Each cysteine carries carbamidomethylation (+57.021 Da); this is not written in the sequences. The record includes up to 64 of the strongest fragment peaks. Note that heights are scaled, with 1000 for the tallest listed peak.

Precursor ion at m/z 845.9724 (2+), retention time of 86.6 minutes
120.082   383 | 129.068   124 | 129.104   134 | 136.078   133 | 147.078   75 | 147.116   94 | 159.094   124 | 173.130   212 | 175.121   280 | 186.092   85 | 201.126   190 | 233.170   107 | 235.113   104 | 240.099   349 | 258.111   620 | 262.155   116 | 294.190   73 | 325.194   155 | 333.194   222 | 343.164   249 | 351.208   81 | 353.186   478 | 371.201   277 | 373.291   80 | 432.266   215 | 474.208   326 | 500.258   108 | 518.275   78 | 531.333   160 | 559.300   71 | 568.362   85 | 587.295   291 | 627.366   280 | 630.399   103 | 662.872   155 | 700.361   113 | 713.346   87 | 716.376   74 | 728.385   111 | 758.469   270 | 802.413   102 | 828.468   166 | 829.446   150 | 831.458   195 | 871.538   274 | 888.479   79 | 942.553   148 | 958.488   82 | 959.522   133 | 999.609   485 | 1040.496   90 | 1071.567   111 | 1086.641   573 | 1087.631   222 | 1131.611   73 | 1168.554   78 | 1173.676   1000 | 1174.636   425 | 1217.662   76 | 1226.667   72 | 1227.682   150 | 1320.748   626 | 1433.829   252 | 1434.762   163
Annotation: 120.08 (imm F), 129.07 (internal-GA), 175.12 (y1+), 235.11 (internal-FS), 240.10 (b2-H2O+), 258.11 (b2+), 262.16 (y2+), 333.19 (y3+), 353.19 (b3-H2O+), 371.20 (b3+), 432.27 (y4+), 500.26 (b4-H2O+), 518.28 (b4+), 531.33 (y5+), 587.30 (b5-H2O+), 630.40 (y6+), 758.47 (y7+), 871.54 (y8+), 999.61 (y10+), 1086.64 (y11+), 1173.68 (y12+), 1320.75 (y13+), 1433.83 (y14+)
Candidates:
1) EQLFSSGAIQVVVASR	99%
PTMs: none
Cleavages seen: 13 of 15
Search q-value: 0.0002
Protein: U5 small nuclear ribonucleoprotein 200 kDa helicase (SNRNP200, O75643)
Species: Homo sapiens
Residues the ladder does not order: E1-Q2, G7-A8

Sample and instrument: Origin (species): Homo sapiens. Proteolytic enzyme: trypsin. MS2 spectra: HCD, acquired on Q Exactive.